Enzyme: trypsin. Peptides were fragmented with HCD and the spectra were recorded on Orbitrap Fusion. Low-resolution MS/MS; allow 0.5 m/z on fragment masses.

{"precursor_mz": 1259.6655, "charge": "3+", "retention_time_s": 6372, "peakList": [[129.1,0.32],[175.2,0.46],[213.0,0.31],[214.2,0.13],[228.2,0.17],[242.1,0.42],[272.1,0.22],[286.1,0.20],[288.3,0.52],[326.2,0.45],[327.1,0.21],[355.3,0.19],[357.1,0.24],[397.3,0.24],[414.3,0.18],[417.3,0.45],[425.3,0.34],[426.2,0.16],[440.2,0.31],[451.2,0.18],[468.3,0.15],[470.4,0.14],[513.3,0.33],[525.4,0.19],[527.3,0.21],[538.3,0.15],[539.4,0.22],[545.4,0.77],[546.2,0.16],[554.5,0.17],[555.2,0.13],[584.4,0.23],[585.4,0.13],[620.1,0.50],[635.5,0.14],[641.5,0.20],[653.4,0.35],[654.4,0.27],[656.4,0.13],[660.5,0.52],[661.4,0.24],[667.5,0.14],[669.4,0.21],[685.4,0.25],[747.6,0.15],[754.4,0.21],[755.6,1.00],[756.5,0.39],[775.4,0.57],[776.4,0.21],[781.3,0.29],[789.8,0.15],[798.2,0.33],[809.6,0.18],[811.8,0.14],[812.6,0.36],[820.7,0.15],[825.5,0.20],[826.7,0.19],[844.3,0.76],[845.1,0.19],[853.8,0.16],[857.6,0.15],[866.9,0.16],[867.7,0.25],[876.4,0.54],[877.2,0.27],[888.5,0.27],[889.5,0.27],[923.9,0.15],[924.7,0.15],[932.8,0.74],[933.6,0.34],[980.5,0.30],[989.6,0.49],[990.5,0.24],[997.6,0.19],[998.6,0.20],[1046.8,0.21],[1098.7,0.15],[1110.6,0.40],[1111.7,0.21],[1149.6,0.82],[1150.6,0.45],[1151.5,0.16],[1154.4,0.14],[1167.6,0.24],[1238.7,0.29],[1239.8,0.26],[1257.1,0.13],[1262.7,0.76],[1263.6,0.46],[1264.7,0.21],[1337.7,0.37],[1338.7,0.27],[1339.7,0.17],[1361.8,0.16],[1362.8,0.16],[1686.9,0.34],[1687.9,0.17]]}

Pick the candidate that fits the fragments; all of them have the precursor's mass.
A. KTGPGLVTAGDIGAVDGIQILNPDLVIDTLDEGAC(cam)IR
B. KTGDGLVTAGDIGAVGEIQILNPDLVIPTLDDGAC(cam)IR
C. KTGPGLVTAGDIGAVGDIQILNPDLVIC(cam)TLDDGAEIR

The answer is C, KTGPGLVTAGDIGAVGDIQILNPDLVIC(cam)TLDDGAEIR. The b and y ions that match come to 26 for A, 8 for B and 30 for C.

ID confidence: 0.99
Ions assigned: 175.2 = y1+, 288.3 = y2+, 417.3 = y3+, 527.3 = y5-H2O+, 545.4 = y5+, 554.5 = b6+, 584.4 = b13++, 620.1 = b14++, 635.5 = b7-H2O+, 653.4 = b7+, 660.5 = y6+, 661.4 = y6+ isotope, 669.4 = b15++, 754.4 = b8+, 755.6 = b17++, 775.4 = y7+, 776.4 = y7+ isotope, 825.5 = b9+, 876.4 = b19++, 888.5 = y8+, 932.8 = b20++, 989.6 = y9+, 990.5 = y9+ isotope, 997.6 = b11+, 1110.6 = b12+, 1111.7 = b12+ isotope, 1149.6 = y10+, 1150.6 = y10+ isotope, 1167.6 = b13+, 1238.7 = b14+, 1239.8 = b14+ isotope, 1262.7 = y11+, 1263.6 = y11+ isotope, 1337.7 = b15+, 1338.7 = b15+ isotope, 1361.8 = y12+, 1362.8 = y12+ isotope, 1686.9 = y15+, 1687.9 = y15+ isotope